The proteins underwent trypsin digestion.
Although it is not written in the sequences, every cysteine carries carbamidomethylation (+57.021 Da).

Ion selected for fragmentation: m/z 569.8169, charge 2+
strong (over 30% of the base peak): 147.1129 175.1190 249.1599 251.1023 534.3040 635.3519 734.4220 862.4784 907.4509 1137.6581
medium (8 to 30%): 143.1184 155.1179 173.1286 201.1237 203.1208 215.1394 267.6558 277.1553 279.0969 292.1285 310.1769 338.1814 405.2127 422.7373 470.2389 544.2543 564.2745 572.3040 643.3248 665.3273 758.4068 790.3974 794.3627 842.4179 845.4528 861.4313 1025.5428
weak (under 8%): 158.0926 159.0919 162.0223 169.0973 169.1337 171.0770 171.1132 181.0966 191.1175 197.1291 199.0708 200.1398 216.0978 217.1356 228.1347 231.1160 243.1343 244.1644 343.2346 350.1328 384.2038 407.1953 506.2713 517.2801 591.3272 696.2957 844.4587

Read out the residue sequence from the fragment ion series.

Precursor neutral mass is 1137.619 Da (m/z 569.8169, charge state 2+).

y ladder from the C-terminus, baseline water + proton = 19.018:
y1 175.1190: +156.1012 = R
y2 338.1814: +163.0624 = Y
y4 534.3040: +196.1226 = a gap, perhaps P + V
y5 635.3519: +101.0479 = T
y6 734.4220: +99.0701 = V
y7 862.4784: +128.0564 = Q
y8 1025.5428: +163.0644 = Y
Remainder from the last y ion to MH+: 113.08 = L/I

Start at 1.007 (a proton) and follow the b series from the N-terminus:
b2 277.1553: +276.1480 = a gap, perhaps L/I + Y
b3 405.2127: +128.0574 = Q

Reading, N- to C-terminus: LYQVT(196.1226 Da)YR (unresolved stretches are given as masses). Each L may be isoleucine.

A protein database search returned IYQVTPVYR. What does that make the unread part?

196.1226 Da is PV, whose residues add up to 196.121.
Total: 1137.618 Da calculated, 1137.619 Da from the precursor.

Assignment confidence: 99%
Peaks accounted for: 175.1190 y1 | 338.1814 y2 | 534.3040 y4 | 267.6558 y4++ | 635.3519 y5 | 734.4220 y6 | 862.4784 y7 | 1025.5428 y8 | 277.1553 b2 | 405.2127 b3 | 158.0926 y1-NH3 | 517.2801 y4-NH3 | 845.4528 y7-NH3 | 422.7373 y7-H2O++ | 249.1599 a2 | 169.1337 PV-CO internal | 173.1286 VT-CO internal | 197.1291 PV internal | 200.1398 QV-CO internal | 201.1237 VT internal | 228.1347 QV internal | 292.1285 YQ internal